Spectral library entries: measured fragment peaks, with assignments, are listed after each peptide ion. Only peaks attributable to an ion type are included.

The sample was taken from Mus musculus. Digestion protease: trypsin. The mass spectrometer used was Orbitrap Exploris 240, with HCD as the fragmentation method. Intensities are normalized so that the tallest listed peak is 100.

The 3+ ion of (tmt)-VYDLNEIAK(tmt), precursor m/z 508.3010
136.076	40	Imm-Y
226.082	5	internal NE-H2O
230.170	41	tag ion
244.093	5	internal NE
301.243	6	a1
329.238	19	b1
376.276	42	y1
447.313	100	y2
492.302	9	b2
542.386	3	y3-H2O
560.396	17	y3
607.328	79	b3
689.438	5	y4
692.418	3	a4
720.411	24	b4
806.460	4	a5
834.455	29	b5
935.503	8	a6
946.473	3	b6-NH3
963.498	17	b6
ID confidence: 99%

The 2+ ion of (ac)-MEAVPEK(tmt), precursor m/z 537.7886
146.063	9	a1
174.058	41	b1
230.170	39	tag ion
303.101	83	b2
374.138	29	b3
376.275	57	y1
505.319	11	y2
602.371	100	y3
701.439	5	y4
ID confidence: 99%

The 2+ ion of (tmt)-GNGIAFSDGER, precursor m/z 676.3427
112.087	7	Imm-R-NH3
120.081	18	Imm-F
158.092	12	y1-NH3
175.119	58	y1
187.071	5	internal GE
230.170	52	tag ion
287.134	4	y2-NH3
287.191	6	b1
344.156	8	y3-NH3
361.183	100	y3
373.239	4	a2
401.234	8	b2
458.256	19	b3
459.182	4	y4-NH3
543.345	21	a4
546.215	4	y5-NH3
571.340	32	b4
642.377	38	b5
667.337	9	p-H2O 2+
667.832	10	p-NH3 2+
710.309	5	y6
761.449	7	a6
781.347	9	y7
789.444	13	b6
876.478	7	b7
951.452	7	y9
991.504	36	b8
1065.495	6	y10
ID confidence: 99%